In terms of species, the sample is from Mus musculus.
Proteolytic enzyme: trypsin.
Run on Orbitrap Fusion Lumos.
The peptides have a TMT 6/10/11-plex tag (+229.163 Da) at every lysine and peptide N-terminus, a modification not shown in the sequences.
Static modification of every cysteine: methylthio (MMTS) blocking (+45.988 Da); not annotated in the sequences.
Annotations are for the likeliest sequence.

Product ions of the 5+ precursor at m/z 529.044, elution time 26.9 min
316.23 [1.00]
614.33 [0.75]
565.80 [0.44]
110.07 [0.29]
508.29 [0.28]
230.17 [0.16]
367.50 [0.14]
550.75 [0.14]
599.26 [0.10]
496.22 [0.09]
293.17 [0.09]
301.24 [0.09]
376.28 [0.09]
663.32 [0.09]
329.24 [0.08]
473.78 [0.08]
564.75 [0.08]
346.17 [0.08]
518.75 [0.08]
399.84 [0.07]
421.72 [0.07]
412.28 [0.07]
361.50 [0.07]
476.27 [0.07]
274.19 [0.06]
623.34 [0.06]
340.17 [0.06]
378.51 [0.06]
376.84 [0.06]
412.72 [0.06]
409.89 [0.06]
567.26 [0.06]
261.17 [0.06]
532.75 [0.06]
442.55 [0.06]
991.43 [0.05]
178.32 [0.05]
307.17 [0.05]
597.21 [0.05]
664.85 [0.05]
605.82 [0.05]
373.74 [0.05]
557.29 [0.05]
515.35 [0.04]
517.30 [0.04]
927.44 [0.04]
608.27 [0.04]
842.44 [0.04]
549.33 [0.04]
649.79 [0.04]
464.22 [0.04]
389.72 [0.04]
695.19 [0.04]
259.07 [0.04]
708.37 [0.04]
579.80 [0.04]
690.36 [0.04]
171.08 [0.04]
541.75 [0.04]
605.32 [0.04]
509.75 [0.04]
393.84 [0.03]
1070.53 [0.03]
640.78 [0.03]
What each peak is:
376.28: y1 +K
316.23: y3++ +VR
373.74: y4++ +D
473.78: y6++ +AE
663.32: y9++ +PDS[+79.9663]
442.55: y9+++
329.24: b1 +V
476.27: b2 +M[+15.9949]
307.17: b3++ +H
842.44: b5 +TQ
421.72: b5++
991.43: b6 +C
496.22: b6++
564.75: b7++ +H
376.84: b7+++
608.27: b8++ +S
515.35: y2-NH3
508.29: y7-H3PO4++
565.80: y8-H3PO4++
614.33: y9-H3PO4++
664.85: y10-H3PO4++
708.37: y11-H3PO4++
412.28: b2-CH4SO
549.33: b3-CH4SO
412.72: b5-H2O++
927.44: b6-CH4SO
599.26: b8-H2O++
649.79: b9-H2O++
301.24: a1
695.19: internal PDS[+79.9663]AED
110.07: immonium H
230.17: whole tag
Likeliest peptide: VM[+15.9949]HTQCHSTPDS[+79.9663]AEDVRK
Probability: 0.55
Alternative assignments: VM[+15.9949]HTQCHST[+79.9663]PDSAEDVRK, 0.40
The fragments leave the site open.
Organism: Mus musculus; Precursor neutral mass: 2640.184 Da